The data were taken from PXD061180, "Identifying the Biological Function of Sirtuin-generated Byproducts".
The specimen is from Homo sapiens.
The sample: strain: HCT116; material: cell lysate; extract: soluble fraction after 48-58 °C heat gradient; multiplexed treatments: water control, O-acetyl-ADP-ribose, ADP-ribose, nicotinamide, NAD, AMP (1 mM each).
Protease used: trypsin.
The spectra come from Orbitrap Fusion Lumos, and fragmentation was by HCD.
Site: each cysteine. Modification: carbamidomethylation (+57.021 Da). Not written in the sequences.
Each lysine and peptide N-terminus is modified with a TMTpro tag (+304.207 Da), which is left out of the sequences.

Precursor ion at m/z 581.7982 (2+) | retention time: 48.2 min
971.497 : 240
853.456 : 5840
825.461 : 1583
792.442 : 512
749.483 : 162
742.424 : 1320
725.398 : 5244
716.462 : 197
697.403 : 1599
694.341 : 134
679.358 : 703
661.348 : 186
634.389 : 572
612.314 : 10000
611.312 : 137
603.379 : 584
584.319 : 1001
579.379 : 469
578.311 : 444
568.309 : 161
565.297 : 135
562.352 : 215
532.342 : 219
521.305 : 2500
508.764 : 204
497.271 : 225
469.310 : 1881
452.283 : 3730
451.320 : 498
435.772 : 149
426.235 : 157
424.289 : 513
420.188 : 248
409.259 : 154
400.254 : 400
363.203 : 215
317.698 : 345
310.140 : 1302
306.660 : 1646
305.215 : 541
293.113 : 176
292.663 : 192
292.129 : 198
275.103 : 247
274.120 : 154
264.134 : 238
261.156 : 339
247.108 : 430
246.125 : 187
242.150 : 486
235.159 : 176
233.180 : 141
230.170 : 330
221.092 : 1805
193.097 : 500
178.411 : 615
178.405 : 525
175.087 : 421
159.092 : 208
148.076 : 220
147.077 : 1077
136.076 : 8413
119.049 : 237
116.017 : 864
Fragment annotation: imm. Y 136.076, y2 147.077, internal YG-CO 193.097, internal YG 221.092, internal LQ 242.150, internal CL-CO 246.125, internal CL 274.120, y3-H2O 292.129, tag ion 305.215, y3 310.140, y4-H2O 420.188, a1 424.289, b1 452.283, a2 584.319, b2 612.314, a3 697.403, b3 725.398, a4 825.461, b4 853.456
Best candidate: FCLQYGA
Confidence: 95%
Lower-ranked matches: none
Modifications: only the fixed ones; Molecular formula: C47[13C]7H80N10[15N]2O14S; Mass error: +0.5 ppm; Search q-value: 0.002; Observed mass: 1161.582 Da; Specificity: one end was not made by the enzyme; Residues the ladder does not order: G6-A7